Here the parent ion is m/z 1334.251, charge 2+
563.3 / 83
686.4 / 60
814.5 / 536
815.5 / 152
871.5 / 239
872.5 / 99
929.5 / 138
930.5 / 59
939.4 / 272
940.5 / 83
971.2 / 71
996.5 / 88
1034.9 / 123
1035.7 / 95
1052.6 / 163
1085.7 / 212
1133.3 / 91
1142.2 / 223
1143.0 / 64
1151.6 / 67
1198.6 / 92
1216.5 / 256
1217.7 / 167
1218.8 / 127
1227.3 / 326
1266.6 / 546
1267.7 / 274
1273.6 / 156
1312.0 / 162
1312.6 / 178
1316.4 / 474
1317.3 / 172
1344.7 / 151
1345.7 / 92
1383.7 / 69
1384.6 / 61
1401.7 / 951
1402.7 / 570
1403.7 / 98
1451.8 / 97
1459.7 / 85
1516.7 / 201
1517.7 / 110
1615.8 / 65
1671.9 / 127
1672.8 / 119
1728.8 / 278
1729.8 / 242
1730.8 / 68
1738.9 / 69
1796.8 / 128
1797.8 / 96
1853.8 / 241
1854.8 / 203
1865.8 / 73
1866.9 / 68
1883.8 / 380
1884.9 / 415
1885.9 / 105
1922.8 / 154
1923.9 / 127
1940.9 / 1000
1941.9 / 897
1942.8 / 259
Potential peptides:
1) TIGILTKPDLVDK(cam)GTEDKVVDVVR 40%
2) TIGILTKPDLVDKGTE(cam)DKVVDVVR 30%
Localization is not certain.
Fragment ions, assuming the first:
y6	686.4
y7	814.5
y7 13C	815.5
y8	929.5
y8 13C	930.5
b9	939.4
b9 13C	940.5
y17 2+	971.2
y18 2+	1034.9
b10	1052.6
y19 2+	1085.7
y20 2+	1142.2
b11	1151.6
y11-H2O or y21 2+	1198.6
y11	1216.5
y11 13C	1217.7
y22 2+	1227.3
b12	1266.6
b12 13C	1267.7
y12-H2O	1383.7
y12	1401.7
y12 13C	1402.7
b13	1451.8
y13	1516.7
y13 13C	1517.7
y14	1615.8
y15	1728.8
y15 13C	1729.8
b16	1738.9
b17	1853.8
b17 13C	1854.8
y17-H2O	1922.8
y17	1940.9
y17 13C	1941.9

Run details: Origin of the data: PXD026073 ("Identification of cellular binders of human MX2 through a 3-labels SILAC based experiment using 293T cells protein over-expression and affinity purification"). Sample from Homo sapiens. Recorded for this sample: strain: 293T; material: cell lysate; extract: streptavidin affinity purification. Cleavage enzyme: trypsin. Recorded on LTQ Orbitrap Velos. Low-resolution MS/MS; allow 0.5 m/z on fragment masses.